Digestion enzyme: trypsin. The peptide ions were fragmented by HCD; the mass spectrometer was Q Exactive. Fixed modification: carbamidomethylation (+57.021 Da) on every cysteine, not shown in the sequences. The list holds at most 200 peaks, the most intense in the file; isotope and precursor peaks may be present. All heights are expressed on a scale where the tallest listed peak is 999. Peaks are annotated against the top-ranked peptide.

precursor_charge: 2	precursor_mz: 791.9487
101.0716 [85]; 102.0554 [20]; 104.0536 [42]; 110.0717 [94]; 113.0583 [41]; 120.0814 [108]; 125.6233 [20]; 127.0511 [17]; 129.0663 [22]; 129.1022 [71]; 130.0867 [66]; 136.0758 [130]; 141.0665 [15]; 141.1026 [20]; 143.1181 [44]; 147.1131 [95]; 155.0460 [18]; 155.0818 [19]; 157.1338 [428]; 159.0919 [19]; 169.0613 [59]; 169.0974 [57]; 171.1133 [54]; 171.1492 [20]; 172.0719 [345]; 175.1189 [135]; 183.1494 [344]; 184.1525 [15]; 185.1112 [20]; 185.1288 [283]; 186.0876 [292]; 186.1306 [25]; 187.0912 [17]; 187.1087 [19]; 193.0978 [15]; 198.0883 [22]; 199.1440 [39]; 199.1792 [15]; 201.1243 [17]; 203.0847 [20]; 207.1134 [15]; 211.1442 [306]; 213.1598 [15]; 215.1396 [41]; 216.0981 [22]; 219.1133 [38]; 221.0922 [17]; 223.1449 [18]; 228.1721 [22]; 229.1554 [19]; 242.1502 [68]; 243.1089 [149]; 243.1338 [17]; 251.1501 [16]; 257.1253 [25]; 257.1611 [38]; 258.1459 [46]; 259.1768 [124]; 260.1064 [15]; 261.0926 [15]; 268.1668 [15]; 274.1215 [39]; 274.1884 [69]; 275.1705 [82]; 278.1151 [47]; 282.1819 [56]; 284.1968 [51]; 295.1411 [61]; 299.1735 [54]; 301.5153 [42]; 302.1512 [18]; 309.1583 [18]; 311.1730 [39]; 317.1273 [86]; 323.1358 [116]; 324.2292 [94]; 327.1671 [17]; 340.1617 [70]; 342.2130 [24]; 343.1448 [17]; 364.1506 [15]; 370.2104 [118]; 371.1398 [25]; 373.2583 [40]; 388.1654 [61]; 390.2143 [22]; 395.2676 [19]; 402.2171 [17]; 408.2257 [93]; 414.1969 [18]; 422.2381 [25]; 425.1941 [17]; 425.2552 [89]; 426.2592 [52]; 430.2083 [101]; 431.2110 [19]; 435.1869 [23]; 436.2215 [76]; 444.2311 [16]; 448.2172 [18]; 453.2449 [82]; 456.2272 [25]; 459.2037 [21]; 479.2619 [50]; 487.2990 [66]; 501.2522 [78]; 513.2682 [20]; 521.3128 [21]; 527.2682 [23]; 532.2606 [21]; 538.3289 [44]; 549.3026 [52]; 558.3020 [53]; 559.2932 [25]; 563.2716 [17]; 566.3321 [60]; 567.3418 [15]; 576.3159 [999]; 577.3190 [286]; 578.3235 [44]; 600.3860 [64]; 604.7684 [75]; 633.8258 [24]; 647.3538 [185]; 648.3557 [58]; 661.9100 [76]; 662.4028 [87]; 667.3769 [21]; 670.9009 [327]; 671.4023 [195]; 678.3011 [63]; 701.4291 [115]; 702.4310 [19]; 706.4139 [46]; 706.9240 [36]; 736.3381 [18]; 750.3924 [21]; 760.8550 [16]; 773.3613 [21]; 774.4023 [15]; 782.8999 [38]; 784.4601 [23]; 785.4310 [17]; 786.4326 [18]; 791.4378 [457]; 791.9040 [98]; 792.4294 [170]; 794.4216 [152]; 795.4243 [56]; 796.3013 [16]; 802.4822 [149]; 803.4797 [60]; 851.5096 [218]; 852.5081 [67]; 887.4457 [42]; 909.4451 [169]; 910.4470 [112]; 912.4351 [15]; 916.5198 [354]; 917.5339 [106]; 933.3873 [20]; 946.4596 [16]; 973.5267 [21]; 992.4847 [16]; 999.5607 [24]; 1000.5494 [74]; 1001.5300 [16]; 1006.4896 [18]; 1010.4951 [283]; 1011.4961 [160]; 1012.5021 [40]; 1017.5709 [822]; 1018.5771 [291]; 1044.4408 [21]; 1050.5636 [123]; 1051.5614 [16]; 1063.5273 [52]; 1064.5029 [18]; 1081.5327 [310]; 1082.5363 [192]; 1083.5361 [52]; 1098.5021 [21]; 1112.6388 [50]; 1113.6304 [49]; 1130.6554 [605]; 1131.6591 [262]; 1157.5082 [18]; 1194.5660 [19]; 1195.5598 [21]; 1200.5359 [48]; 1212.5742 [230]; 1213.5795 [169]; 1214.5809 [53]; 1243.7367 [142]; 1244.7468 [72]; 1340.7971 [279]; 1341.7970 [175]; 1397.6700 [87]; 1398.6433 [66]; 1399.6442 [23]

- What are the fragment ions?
  155.0460 [b2-NH3] | 172.0719 [b2] | 175.1189 [y1] | 243.1089 [b3] | 257.1611 [y2-NH3] | 274.1884 [y2] | 282.1819 [int. API] | 323.1358 [b4-NH3] | 324.2292 [int. PIL] | 340.1617 [b4] | 373.2583 [y3] | 395.2676 [int. APIL] | 436.2215 [b5-NH3] | 453.2449 [b5] | 487.2990 [y4] | 549.3026 [b6-NH3] | 566.3321 [b6] | 600.3860 [y5] | 667.3769 [b7] | 670.9009 [y12(2+)] | 671.4023 [y12(2+) iso1] | 701.4291 [y6] | 702.4310 [y6 iso1] | 706.4139 [y13(2+)] | 784.4601 [y7-H2O] | 802.4822 [y7] | 803.4797 [y7 iso1] | 916.5198 [y8] | 999.5607 [y9-H2O] | 1000.5494 [y9-NH3] | 1017.5709 [y9] | 1018.5771 [y9 iso1] | 1112.6388 [y10-H2O] | 1130.6554 [y10] | 1131.6591 [y10 iso1] | 1243.7367 [y11] | 1244.7468 [y11 iso1] | 1340.7971 [y12] | 1341.7970 [y12 iso1]

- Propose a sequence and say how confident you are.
  - GNAPILTNTTLNVVR [0.99]

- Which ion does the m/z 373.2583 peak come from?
  Assignment for m/z 373.2583: y3, i.e. the last 3 residues (VVR), charge 1+.